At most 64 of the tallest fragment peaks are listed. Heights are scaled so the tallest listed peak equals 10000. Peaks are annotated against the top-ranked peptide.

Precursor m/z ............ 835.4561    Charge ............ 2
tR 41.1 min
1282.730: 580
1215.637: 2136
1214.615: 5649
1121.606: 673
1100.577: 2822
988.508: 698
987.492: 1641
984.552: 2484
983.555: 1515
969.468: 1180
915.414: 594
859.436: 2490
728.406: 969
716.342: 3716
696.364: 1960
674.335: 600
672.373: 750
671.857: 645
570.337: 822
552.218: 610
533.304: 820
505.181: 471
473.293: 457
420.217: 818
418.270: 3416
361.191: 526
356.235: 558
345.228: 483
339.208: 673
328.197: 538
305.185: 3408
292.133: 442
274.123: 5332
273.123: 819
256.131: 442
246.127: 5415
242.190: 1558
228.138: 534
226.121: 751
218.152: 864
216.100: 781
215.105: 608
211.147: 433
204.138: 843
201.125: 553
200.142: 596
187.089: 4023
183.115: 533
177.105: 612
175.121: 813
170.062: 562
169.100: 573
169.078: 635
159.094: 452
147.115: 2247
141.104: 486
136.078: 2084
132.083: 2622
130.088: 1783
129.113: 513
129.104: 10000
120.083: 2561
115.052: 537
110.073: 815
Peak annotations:
y1	147.12
y2	218.15
y3	305.19
y4	418.27
y5	533.30
y6	696.36
y7	859.44
y8	987.49
y9	1100.58
y10	1214.62
y11^2	671.86
y1-H2O	129.10
y1-NH3	130.09
y2-H2O	200.14
y2-NH3	201.13
y8-H2O	969.47
internal KNL	356.24
imm Y	136.08
Candidate: [Carbamyl]-RKKNLQYYDISAK (99%)
PTMs: carbamylation on the N-terminus
Precursor mass error: +1.7 ppm
Cleavages seen: 11 of 12
Protein: GTP-binding nuclear protein Ran (RAN, P62826)
Protein's organism: Homo sapiens
Neutral mass: 1668.898 Da
Residues the ladder does not order: R1-K2

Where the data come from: Sample: Homo sapiens. Ions fragmented via HCD.